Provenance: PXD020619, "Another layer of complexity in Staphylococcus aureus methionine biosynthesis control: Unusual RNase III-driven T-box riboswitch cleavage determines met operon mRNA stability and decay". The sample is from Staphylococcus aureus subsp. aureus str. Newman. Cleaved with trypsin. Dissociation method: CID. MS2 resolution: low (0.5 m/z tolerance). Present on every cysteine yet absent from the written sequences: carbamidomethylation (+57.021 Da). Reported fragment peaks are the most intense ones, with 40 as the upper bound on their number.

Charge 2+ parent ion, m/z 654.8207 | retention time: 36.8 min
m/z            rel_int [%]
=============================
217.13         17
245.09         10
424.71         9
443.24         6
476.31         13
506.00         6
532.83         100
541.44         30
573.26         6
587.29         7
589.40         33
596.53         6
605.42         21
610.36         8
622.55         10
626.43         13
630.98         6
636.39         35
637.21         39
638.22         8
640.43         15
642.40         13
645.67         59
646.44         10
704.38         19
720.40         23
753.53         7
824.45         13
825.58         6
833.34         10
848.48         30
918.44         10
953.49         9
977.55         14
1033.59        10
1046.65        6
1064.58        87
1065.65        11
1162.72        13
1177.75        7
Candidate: MISEKDESIEK
Match probability: 99%
Mods: none
Formula: C54H93N13O22S
Theoretical neutral mass: 1307.6279 Da
Matched intensity: 67%
Backbone bonds with an ion: 9 of 10
Source protein: Uncharacterized protein (NWMN_2283, A0A0H3KA78)
Organism: Staphylococcus aureus
Order taken from the database: S8-I9
Peaks accounted for:
* 476.31 = y4
* 605.42 = y5
* 720.40 = y6
* 848.48 = y7
* 424.71 = y7++
* 977.55 = y8
* 1064.58 = y9
* 532.83 = y9++
* 1177.75 = y10
* 245.09 = b2
* 589.40 = b5
* 704.38 = b6
* 833.34 = b7
* 1033.59 = b9
* 1162.72 = b10
* 587.29 = y5-H2O
* 1046.65 = y9-H2O
* 443.24 = b4-H2O
* 217.13 = a2
* 645.67 = prec-H2O++
* 1065.65 = y9 isotope